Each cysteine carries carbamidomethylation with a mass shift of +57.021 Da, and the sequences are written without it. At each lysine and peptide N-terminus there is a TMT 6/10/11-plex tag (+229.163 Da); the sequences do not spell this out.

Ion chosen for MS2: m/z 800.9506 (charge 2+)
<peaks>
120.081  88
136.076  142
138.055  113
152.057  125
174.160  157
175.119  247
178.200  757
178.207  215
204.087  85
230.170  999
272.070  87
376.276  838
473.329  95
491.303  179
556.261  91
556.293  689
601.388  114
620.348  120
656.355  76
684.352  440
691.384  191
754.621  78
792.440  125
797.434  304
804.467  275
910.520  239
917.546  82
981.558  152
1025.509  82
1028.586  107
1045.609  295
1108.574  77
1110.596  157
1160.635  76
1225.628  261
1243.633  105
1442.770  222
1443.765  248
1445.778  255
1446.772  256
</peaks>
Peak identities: 376.276: y(1) +K | 491.303: y(2) +D | 620.348: y(3) +E | 691.384: y(4) +A | 804.467: y(5) +L | 917.546: y(6) +I | 1045.609: y(7) +Q | 1160.635: y(8) +D | 556.293: b(3) +PND | 684.352: b(4) +Q | 797.434: b(5) +I | 910.520: b(6) +L | 981.558: b(7) +A | 1110.596: b(8) +E | 1225.628: b(9) +D | 1028.586: y(7)-NH3 | 656.355: a(4) | 792.440: parent-NH3^2+ | 230.170: intact tag
Match: PNDQILAEDK
Certainty: 0.99
Could also be: none
PTMs: only the fixed ones; Formula: C64[13C]8H119N15[15N]2O23; Monoisotopic mass: 1599.8874 Da; Precursor mass error: -0.5 ppm; Explained intensity: 61%; Backbone bonds with an ion: 8 of 9; Measured neutral mass: 1599.887 Da

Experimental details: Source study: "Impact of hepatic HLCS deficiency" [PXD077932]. Species: Mus musculus. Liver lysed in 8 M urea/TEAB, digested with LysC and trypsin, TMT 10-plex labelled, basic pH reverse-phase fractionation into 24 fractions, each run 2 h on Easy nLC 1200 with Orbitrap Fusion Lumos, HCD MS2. Proteolysis was carried out with trypsin. Mass spectrometer: Orbitrap Fusion Lumos. Fragmentation method: HCD.